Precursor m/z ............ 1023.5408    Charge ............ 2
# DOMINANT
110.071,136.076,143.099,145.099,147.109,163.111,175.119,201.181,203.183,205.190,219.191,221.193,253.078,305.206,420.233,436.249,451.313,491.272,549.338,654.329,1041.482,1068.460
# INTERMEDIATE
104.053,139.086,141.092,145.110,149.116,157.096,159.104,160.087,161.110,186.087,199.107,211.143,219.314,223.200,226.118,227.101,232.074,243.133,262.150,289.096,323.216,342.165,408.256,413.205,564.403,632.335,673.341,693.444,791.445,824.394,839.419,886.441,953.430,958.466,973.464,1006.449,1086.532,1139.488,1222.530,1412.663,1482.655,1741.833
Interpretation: [iTRAQ8plex]-MLC[Carbamidomethyl]DEDATLELK[iTRAQ8plex]
Conf.: confident
Not ruled out: n/a
Elemental formula: C73[13C]14H148N20[15N]2O29S2; Mass error: +1.8 ppm; Bonds covered: 9 of 11; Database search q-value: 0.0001; From protein: Glucosamine-6-phosphate isomerase (C7M84_002318, A0A423TR93); Protein positions: 167-178; Measured neutral mass: 2045.067 Da; Order not fixed by the main ion series: C3-D4, T8-L9
Assignments: 104.053 imm(M), 408.256 a1, 436.249 b1, 451.313 y1, 549.338 b2, 564.403 y2, 693.444 y3, 824.394 b4, 953.430 b5, 1068.460 b6, 1139.488 b7, 1222.530 b8-H2O, 1482.655 b10

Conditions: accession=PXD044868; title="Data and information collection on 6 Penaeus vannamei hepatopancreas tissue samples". Source species: Penaeus vannamei. Recorded for this sample: material: hepatopancreas; treatment: white spot syndrome virus infection; time: 12 h post infection. Proteins were proteolysed with trypsin. Acquired on Q Exactive HF.